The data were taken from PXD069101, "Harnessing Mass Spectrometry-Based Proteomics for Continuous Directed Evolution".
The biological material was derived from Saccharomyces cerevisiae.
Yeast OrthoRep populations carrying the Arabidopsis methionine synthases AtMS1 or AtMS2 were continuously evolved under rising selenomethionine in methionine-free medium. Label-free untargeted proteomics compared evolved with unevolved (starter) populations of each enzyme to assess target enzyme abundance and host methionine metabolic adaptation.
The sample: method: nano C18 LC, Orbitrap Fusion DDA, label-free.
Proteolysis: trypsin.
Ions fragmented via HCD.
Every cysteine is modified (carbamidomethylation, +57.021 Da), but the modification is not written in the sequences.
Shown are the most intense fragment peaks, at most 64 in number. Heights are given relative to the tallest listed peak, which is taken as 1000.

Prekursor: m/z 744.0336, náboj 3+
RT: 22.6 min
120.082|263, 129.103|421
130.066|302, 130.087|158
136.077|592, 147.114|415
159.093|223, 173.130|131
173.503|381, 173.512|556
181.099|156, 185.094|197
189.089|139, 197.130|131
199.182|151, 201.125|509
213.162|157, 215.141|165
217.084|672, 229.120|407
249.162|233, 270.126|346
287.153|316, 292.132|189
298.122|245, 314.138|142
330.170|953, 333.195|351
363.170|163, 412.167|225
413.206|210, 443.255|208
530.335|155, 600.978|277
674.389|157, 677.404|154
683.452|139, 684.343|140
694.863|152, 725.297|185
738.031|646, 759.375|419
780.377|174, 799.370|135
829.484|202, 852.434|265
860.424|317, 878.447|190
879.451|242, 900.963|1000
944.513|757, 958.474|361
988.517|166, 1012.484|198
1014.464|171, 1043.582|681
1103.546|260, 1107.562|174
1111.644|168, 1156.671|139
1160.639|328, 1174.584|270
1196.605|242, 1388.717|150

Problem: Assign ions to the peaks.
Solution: y1 = 147.114, y2 = 333.195, y6 = 759.375, y7 = 860.424, y8 = 988.517, y9 = 1103.546, y10 = 1174.584, y12 = 1388.717, y12++ = 694.863, y15++ = 852.434, y16++ = 900.963, y16+++ = 600.978, y17++ = 958.474, y1-H2O = 129.103, y1-NH3 = 130.087, b2-NH3 = 298.122, b3-H2O = 412.167, b6-H2O = 725.297, a2 = 287.153, prec-H2O+++ = 738.031, internal PSE = 314.138, internal EVT = 330.170, internal PSEV = 413.206, internal EVTL = 443.255, immonium W = 159.093

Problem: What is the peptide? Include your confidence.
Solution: QWDPSEVTLADKTPDDVWK - 0.99